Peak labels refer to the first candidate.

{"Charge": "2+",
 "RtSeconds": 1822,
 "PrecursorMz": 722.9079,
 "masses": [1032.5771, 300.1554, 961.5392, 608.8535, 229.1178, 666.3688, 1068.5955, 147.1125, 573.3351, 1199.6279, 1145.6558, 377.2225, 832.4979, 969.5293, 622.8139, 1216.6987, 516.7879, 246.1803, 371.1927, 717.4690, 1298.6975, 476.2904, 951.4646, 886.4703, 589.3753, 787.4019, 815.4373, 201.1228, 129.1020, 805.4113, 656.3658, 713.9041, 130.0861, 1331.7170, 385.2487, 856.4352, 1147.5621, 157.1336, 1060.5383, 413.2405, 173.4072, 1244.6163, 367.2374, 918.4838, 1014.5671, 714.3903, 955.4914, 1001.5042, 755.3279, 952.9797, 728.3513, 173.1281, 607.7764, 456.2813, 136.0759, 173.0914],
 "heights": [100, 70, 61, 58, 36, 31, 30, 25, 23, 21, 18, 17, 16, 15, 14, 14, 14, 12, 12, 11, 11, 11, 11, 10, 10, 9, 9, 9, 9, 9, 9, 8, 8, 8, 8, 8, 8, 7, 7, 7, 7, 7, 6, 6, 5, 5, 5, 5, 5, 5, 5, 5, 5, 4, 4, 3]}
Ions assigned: 129.1020 [y(1)-H2O], 130.0861 [y(1)-NH3], 147.1125 [y(1)], 201.1228 [a(2)], 229.1178 [b(2)], 246.1803 [y(2)], 300.1554 [b(3)], 371.1927 [internal-DALA], 377.2225 [y(3)], 413.2405 [b(4)], 456.2813 [internal-DKLV], 476.2904 [y(4)], 516.7879 [y(9)++], 573.3351 [y(10)++], 589.3753 [y(5)], 608.8535 [y(11)++], 666.3688 [y(12)++], 713.9041 [p-H2O++], 714.3903 [p-NH3++], 717.4690 [y(6)], 728.3513 [b(7)], 832.4979 [y(7)], 856.4352 [b(8)], 961.5392 [y(8)], 969.5293 [b(9)], 1014.5671 [y(9)-H2O], 1032.5771 [y(9)], 1068.5955 [b(10)], 1145.6558 [y(10)], 1199.6279 [b(11)], 1216.6987 [y(11)], 1298.6975 [b(12)], 1331.7170 [y(12)]
Peptide: LDALAEDKLVMVK
Confidence: 0.99
Mods: none
Formula: C64H113N15O20S
Share of listed intensity explained: 81%
Source protein: fructose-bisphosphate aldolase (fda1, A0A0D8FXD3)
Location: 201-213
Neutral mass: 1443.801 Da
Order not shown by the fragments: none

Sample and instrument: Taxonomy: Ferrimicrobium acidiphilum DSM 19497. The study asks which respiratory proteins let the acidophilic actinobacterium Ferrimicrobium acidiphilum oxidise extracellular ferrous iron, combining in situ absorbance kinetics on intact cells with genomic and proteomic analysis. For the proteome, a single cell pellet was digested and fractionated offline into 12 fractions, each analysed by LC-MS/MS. The sample: strain: DSM 19497; material: cells. Enzyme used for proteolysis: trypsin. Recorded with HCD fragmentation (instrument: Orbitrap Fusion).